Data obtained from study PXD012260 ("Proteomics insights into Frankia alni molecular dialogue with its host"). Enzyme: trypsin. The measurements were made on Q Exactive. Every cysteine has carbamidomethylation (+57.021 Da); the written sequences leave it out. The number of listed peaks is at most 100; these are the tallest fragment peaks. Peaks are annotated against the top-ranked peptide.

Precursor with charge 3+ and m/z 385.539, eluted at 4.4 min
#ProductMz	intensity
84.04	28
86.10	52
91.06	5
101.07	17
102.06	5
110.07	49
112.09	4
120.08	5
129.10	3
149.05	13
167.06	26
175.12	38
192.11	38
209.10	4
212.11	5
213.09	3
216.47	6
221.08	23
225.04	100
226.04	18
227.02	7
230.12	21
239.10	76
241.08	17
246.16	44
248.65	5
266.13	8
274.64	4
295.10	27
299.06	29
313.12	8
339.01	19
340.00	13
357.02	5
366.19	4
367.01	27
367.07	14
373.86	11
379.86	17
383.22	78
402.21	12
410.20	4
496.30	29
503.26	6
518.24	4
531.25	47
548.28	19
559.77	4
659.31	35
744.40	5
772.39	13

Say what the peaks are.
175.12  y1
246.16  y2
383.22  y3
192.11  y3^2
496.30  y4
248.65  y4^2
402.21  b4
531.25  b5
266.13  b5^2
659.31  b6
772.39  b7
366.19  y3-17
744.40  a7
379.86  p-17^3
209.10  internal HA
84.04  Imm-E-18
86.10  Imm-L/I
101.07  Imm-Q
102.06  Imm-E
110.07  Imm-H
112.09  Imm-R-17

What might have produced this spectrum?
1. TRGSEQLHAR [0.99]